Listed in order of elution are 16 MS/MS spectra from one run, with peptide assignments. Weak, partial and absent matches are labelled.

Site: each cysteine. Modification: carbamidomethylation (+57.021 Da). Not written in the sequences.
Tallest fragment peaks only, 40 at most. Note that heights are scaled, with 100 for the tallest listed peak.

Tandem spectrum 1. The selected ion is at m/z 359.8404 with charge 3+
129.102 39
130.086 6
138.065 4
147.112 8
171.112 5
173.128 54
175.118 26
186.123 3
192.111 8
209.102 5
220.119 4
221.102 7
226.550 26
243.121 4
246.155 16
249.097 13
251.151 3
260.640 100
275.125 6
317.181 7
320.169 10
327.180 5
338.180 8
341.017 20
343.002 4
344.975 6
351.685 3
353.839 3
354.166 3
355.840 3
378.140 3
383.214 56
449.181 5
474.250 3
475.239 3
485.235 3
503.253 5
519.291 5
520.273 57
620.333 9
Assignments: none made
Peptide call: unassigned
Neutral mass: 1076.499 Da

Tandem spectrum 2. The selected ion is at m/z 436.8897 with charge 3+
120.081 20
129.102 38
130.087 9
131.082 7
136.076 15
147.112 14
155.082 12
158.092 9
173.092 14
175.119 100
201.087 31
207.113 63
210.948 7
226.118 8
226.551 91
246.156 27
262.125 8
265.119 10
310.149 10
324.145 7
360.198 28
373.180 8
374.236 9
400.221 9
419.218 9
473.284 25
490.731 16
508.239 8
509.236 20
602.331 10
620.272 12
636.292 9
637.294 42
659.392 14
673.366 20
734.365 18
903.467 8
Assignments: none made
Peptide call: no reliable match
Neutral mass: 1307.647 Da

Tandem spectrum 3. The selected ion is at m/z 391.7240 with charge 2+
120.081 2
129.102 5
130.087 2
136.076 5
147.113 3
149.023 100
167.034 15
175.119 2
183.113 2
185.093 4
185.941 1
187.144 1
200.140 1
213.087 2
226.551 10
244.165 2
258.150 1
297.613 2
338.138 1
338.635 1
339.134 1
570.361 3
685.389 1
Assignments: none made
Peptide call: no peptide assigned
Neutral mass: 781.433 Da

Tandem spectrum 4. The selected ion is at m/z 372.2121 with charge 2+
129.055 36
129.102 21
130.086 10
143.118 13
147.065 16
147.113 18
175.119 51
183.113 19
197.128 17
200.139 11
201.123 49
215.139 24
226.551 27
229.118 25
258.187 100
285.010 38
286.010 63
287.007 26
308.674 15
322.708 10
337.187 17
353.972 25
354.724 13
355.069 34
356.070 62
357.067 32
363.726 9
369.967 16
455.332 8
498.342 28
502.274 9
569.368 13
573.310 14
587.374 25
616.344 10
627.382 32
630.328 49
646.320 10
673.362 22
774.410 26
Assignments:
175.119: y1 +R
573.310: y5
630.328: y6 +G
143.118: a2
200.139: a3
Peptide call: LGGLNNR
Assignment confidence: 0.70
Neutral mass: 742.410 Da

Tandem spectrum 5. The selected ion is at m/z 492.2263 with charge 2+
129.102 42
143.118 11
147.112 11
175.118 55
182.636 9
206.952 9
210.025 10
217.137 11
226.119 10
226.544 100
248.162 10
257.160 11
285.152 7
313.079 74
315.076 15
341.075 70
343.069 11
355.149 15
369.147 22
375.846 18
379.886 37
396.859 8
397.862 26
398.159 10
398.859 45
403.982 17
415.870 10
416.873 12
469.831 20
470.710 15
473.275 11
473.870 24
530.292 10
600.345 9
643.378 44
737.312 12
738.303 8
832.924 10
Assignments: none made
Peptide call: no peptide assigned
Neutral mass: 982.438 Da

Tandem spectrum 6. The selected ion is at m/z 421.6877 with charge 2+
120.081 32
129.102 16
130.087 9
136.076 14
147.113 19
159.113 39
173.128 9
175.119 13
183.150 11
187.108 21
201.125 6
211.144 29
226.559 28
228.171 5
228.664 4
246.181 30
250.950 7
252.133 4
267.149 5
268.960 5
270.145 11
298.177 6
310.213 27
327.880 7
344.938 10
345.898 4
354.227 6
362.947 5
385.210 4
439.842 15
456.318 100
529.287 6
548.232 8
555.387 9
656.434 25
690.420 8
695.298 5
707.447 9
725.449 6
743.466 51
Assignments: none made
Peptide call: no reliable match
Neutral mass: 841.361 Da

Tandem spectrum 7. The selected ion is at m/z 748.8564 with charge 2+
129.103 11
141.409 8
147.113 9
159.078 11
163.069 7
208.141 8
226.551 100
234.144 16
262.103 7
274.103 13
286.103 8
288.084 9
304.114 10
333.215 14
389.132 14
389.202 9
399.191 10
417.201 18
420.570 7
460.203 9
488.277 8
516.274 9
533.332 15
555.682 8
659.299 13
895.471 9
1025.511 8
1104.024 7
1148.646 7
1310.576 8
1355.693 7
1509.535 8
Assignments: none made
Peptide call: not identified
Neutral mass: 1495.698 Da

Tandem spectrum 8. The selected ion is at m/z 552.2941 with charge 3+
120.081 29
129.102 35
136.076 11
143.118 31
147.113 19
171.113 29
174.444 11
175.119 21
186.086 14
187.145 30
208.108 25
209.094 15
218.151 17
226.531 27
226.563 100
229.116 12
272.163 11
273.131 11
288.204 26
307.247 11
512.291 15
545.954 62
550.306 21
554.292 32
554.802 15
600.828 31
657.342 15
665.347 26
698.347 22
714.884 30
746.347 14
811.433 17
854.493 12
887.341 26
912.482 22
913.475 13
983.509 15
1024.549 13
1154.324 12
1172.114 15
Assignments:
147.113: y1 +K
512.291: y4 +VHE
698.347: y6 +GE
811.433: y7 +I
912.482: y8 +T
983.509: y9 +A
171.113: b2 +VA
272.163: b3 +T
129.102: y1-H2O
143.118: a2
Peptide call: VATIDATATIGEVHEK
Assignment confidence: 0.98
Modifications: none; Formula: C71H119N19O26; Intensity explained: 24%; Neutral mass: 1653.860 Da

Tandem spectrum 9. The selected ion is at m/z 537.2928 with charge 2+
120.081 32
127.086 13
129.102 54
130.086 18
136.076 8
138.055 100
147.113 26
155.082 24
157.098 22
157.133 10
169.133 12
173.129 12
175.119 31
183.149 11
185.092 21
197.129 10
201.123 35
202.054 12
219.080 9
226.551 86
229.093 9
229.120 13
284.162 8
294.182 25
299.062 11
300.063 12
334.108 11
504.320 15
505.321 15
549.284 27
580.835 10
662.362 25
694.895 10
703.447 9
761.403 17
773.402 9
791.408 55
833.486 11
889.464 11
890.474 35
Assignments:
175.119: y1 +R
761.403: y6
889.464: y7 +Q
157.133: a2
Peptide call: LAQMDQVLR
Assignment confidence: 0.65
Neutral mass: 1072.571 Da

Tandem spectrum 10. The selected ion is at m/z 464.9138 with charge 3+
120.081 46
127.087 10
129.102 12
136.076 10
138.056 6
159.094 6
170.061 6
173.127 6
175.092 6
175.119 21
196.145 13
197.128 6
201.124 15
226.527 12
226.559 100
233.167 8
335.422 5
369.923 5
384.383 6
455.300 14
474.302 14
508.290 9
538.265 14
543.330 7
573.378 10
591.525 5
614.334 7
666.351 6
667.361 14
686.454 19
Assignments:
175.119: y1 +R
538.265: y4 +SFE
614.334: b5
120.081: imm(F)
159.094: imm(W)
Peptide call: KWVAEQLSFER
Assignment confidence: 0.80
Neutral mass: 1391.720 Da

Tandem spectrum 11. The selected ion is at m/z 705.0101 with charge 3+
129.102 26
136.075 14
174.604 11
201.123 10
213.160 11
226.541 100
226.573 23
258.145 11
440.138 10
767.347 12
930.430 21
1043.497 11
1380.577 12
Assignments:
767.347: y7
930.430: y8 +Y
1043.497: y9 +I
129.102: y1-H2O
136.075: imm(Y)
Peptide call: MLKEGEPTPSIYADEAFSK
Assignment confidence: 0.60
Neutral mass: 2112.008 Da

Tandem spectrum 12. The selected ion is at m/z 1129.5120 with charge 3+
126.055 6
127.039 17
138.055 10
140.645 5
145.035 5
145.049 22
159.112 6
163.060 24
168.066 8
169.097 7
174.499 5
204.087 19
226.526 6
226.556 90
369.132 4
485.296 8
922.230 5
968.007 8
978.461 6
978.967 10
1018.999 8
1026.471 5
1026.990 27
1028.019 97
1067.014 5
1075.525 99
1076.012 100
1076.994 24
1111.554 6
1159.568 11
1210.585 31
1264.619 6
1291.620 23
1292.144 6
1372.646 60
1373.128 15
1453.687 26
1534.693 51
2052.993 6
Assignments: none made
Peptide call: unassigned
Neutral mass: 3385.514 Da

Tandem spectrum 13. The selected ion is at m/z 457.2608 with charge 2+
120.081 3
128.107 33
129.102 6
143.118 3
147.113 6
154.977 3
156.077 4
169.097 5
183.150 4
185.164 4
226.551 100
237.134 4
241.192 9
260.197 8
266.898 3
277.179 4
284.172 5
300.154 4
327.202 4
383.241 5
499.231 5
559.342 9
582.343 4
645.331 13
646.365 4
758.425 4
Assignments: none made
Peptide call: none found
Neutral mass: 912.507 Da

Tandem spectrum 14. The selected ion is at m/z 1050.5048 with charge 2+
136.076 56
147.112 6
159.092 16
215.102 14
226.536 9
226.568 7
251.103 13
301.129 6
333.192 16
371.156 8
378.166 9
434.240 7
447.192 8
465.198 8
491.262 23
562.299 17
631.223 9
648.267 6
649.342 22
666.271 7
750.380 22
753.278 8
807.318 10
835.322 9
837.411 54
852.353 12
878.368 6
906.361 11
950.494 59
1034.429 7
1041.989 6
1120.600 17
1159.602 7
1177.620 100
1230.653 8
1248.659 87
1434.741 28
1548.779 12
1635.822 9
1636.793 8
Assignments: none made
Peptide call: unknown
Neutral mass: 2098.995 Da

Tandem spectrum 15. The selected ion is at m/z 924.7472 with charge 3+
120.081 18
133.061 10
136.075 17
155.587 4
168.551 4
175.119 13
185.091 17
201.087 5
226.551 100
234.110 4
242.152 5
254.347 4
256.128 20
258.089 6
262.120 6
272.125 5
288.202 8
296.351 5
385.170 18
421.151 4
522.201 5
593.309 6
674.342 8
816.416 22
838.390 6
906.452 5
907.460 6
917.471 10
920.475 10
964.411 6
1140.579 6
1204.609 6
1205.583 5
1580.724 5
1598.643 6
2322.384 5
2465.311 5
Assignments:
175.119: y1 +R
288.202: y2 +L
816.416: y7
917.471: y8 +T
185.091: b2 +[+42.0106]-AA
256.128: b3 +A
385.170: b4 +E
272.125: int AAE
421.151: int PCY
522.201: int PCYT
120.081: imm(F)
136.075: imm(Y)
Peptide call: [+42.0106]-AAAEAPCYTVVFDDSSETPSTQDLR
Assignment confidence: 0.90
Modifications: acetylation on the N-terminus; Formula: C117H178N30O46S; Intensity explained: 40%; Neutral mass: 2771.220 Da

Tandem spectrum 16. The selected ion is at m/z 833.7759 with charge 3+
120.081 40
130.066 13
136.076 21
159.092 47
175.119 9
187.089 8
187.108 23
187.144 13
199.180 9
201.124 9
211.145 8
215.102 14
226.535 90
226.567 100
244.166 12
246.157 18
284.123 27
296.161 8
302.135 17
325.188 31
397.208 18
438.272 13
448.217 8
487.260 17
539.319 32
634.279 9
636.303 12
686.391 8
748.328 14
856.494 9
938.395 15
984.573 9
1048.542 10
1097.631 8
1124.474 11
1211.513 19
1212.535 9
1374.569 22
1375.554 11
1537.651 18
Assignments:
244.166: y2 +PK
539.319: y5 +PPT
686.391: y6 +F
856.494: y8 +GL
1097.631: y10 +LQ
120.081: imm(F)
Peptide call: VGAEGPSVFDSATALLQGLFPPTPK
Assignment confidence: 0.60
Neutral mass: 2498.306 Da

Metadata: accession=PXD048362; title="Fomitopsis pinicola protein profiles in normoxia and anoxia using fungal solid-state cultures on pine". The sample was prepared from Fomitopsis pinicola. The peptides come from proteins digested with trypsin. Run on Orbitrap Exploris 480.